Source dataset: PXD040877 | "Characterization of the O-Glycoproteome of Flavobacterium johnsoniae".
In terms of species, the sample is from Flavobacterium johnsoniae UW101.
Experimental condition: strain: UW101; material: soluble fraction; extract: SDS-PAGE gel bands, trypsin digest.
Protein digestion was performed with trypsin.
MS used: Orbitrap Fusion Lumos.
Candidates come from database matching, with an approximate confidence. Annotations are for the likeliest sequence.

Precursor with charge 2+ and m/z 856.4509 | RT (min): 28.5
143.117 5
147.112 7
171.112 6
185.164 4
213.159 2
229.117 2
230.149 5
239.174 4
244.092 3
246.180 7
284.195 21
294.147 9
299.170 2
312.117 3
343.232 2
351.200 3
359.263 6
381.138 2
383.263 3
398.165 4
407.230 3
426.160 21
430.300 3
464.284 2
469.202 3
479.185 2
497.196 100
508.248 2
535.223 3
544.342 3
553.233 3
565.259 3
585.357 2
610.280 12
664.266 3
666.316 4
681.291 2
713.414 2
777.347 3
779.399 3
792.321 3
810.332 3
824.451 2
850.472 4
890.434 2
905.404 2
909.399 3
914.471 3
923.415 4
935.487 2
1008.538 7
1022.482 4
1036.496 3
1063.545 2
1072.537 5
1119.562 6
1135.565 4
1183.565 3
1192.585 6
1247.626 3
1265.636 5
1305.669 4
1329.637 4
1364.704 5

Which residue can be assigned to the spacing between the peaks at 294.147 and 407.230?
The residue mass of leucine or isoleucine (L/I) is 113.084, which matches the gap of 113.083.

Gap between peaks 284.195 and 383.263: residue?
A gap of 99.068 fits valine (V), residue mass 99.068.

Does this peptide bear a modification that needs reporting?
Yes, the peptide has oxidation on M14.

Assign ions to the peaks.
y1 = 147.112, y2 = 294.147, y3 = 407.230, y7 = 914.471, y9 = 1072.537, y11 = 1329.637, b2 = 171.112, b3 = 284.195, b4 = 383.263, b9 = 935.487, b10 = 1063.545, b11 = 1192.585, b12 = 1305.669, y2-64 = 230.149, y3-64 = 343.232, y5-64 = 585.357, y6-64 = 713.414, y7-64 = 850.472, y9-64 = 1008.538, y10-17 = 1183.565, y11-64 = 1265.636, y12-64 = 1364.704, a2 = 143.117, prec-64(2+) = 824.451, HQEL internal = 508.248

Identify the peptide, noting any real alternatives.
{"GLIVEQGTHQELLM[Oxidation]K": "99%"}

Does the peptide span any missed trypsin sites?
No, none.